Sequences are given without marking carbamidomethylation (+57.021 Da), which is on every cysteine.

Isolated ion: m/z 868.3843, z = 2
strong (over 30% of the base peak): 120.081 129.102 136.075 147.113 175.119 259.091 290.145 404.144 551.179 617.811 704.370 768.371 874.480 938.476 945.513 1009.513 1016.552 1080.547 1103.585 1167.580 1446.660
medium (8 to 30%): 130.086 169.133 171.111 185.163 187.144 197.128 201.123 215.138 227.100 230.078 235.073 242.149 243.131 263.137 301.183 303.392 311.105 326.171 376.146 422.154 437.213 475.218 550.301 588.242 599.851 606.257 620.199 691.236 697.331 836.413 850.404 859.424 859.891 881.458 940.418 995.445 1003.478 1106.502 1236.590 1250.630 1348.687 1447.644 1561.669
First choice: EEYM[Oxidation]SAAGLSMLFDR, probability 0.99
Theoretical neutral mass: 1734.7593 Da
Backbone bonds with an ion: 12 of 14
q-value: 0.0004
Observed mass: 1734.754 Da
Stretches of unproven order: S10-M11
Ion assignments: y1 +R at 175.119; y2 +D at 290.145; y3 +F at 437.213; y4 +L at 550.301; y6 +SM at 768.371; y7 +L at 881.458; y8 +G at 938.476; y9 +A at 1009.513; y10 +A at 1080.547; y11 +S at 1167.580; b2 +EE at 259.091; b3 +Y at 422.154; b14 at 1561.669; b3-H2O at 404.144; b4-H2O at 551.179; internal-GL at 171.111; internal-LS at 201.123; internal-M[Oxidation]S at 235.073; internal-AGL at 242.149; internal-YM[Oxidation] at 311.105; F immonium at 120.081; Y immonium at 136.075

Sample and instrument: The protein sample was treated with trypsin for digestion. Which fragmentation method? HCD.